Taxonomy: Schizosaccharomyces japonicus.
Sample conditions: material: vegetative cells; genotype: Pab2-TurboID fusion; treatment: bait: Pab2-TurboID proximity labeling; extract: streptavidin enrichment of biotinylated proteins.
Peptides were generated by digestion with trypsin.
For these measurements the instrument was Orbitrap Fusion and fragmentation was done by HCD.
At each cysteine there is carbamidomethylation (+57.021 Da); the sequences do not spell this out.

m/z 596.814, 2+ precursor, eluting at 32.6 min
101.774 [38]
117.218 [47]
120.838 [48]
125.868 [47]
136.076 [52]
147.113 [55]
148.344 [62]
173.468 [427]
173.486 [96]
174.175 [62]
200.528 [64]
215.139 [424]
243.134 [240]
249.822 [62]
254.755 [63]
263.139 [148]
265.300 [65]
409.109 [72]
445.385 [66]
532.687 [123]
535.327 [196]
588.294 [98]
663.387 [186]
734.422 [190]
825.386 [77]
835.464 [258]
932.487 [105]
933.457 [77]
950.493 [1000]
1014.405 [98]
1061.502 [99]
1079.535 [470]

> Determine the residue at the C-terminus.
Lysine (K).

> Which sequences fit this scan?
IEDTAQLQFK
ID confidence: confident, 99%

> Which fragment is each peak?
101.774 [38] [?]
117.218 [47] [?]
120.838 [48] [?]
125.868 [47] [?]
136.076 [52] [?]
147.113 [55] [y1]
148.344 [62] [?]
173.468 [427] [?]
173.486 [96] [?]
174.175 [62] [?]
200.528 [64] [?]
215.139 [424] [a2]
243.134 [240] [b2]
249.822 [62] [?]
254.755 [63] [?]
263.139 [148] [?]
265.300 [65] [?]
409.109 [72] [?]
445.385 [66] [?]
532.687 [123] [?]
535.327 [196] [y4]
588.294 [98] [prec-NH3^2]
663.387 [186] [y5]
734.422 [190] [y6]
825.386 [77] [?]
835.464 [258] [y7]
932.487 [105] [y8-H2O]
933.457 [77] [y8-NH3]
950.493 [1000] [y8]
1014.405 [98] [?]
1061.502 [99] [?]
1079.535 [470] [y9]

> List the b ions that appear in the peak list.
b2.

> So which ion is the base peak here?
The annotation at m/z 950.493 is y8, which stands for the last 8 residues (DTAQLQFK), charge 1+.

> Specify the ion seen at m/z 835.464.
The ion y7 gives the peak at m/z 835.464; it corresponds to the last 7 residues (TAQLQFK), charge 1+.

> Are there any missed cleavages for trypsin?
It has none.